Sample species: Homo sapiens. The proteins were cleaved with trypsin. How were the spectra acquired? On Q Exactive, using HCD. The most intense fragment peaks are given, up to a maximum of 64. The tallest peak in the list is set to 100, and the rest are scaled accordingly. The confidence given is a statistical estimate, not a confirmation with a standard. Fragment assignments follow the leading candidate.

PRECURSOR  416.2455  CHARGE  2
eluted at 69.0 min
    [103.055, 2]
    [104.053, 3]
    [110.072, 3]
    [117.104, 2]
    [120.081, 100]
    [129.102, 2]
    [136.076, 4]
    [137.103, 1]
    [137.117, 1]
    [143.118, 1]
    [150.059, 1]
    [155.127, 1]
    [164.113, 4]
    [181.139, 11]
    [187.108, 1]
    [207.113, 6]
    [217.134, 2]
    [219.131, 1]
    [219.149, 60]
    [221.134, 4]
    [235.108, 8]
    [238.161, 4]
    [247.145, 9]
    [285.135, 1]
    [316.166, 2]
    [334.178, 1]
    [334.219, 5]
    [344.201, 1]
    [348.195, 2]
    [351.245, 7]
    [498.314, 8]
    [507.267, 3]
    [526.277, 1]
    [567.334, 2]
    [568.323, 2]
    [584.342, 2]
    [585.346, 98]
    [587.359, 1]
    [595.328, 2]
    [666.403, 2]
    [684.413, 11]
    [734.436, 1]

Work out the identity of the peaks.
181.139 y1 +R(+6.02) | 238.161 y2 +G | 351.245 y3 +L | 498.314 y4 +F | 585.346 y5 +S | 684.413 y6 +V | 247.145 b2 +FV | 334.178 b3 +S | 164.113 y1-NH3 | 221.134 y2-NH3 | 334.219 y3-NH3 | 567.334 y5-H2O | 568.323 y5-NH3 | 666.403 y6-H2O | 316.166 b3-H2O | 219.149 a2 | 187.108 internal-VS | 207.113 internal-SF-CO | 235.108 internal-SF | 348.195 internal-SFL | 120.081 imm F

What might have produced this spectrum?
  FVSFLGR(+6.02)	99%

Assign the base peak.
What appears at m/z 120.081 is imm F, namely the immonium ion of phenylalanine.